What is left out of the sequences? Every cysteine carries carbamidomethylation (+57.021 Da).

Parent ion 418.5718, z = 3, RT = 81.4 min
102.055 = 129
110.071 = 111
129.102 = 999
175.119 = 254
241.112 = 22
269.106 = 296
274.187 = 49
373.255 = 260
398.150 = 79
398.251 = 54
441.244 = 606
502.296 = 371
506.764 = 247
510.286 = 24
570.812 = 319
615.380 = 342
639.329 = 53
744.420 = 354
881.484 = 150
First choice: LKMHELEVVR (99%)
Mods: none | Formula: C55H96N16O15S | Calculated mass: 1252.6962 Da | Error: -2.1 ppm | Share of listed intensity explained: 78% | Protein: Large ribosomal subunit protein uL18 (rplR, Q88QL9) | Protein positions: 17-26 | Residues the ladder does not order: none
Peak annotations: y1 175.119 | y2 274.187 | y3 373.255 | y4 502.296 | y5 615.380 | y6 744.420 | y7 881.484 | y7++ 441.244 | y8++ 506.764 | y9++ 570.812 | b4 510.286 | b5 639.329 | int(MH-CO) 241.112 | int(MH) 269.106 | int(MHE) 398.150 | immonium E 102.055 | immonium H 110.071

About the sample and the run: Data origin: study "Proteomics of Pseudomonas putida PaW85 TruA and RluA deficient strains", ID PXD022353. The sample was taken from Pseudomonas putida KT2440. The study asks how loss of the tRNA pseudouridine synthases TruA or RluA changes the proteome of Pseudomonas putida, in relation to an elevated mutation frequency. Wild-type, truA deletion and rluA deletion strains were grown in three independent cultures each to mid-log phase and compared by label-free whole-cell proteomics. For digestion, trypsin was used. Spectrometer: LTQ Orbitrap XL.